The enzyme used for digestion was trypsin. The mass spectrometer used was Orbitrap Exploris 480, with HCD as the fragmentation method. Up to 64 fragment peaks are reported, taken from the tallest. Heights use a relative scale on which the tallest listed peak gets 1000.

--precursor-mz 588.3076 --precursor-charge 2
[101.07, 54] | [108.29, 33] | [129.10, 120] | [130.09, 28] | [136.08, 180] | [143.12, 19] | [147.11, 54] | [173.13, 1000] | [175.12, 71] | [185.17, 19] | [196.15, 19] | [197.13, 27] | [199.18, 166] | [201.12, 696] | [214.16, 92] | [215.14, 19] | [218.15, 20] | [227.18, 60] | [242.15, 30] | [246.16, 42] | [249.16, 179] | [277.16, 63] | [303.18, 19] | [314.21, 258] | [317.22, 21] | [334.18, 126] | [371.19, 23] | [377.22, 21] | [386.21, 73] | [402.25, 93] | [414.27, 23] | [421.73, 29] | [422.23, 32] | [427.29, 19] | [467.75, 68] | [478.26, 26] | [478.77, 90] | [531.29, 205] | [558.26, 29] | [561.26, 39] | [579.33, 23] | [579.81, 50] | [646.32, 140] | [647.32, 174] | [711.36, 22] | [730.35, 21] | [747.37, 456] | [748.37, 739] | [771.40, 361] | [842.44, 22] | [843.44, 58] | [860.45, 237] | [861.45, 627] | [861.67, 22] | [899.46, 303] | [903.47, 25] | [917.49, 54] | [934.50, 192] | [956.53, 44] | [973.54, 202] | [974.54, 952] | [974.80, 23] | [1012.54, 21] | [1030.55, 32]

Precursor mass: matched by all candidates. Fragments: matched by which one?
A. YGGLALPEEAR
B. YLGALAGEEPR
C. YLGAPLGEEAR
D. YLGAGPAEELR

C, which is YLGAPLGEEAR. Matched b and y ions: 4 for A, 9 for B, 11 for C and 9 for D.

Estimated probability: 99%
Matched peaks:
175.12: y1
246.16: y2
561.26: y5
771.40: y7
386.21: y7²⁺
842.44: y8
421.73: y8²⁺
899.46: y9
1012.54: y10
277.16: b2
334.18: b3
249.16: a2
136.08: imm(Y)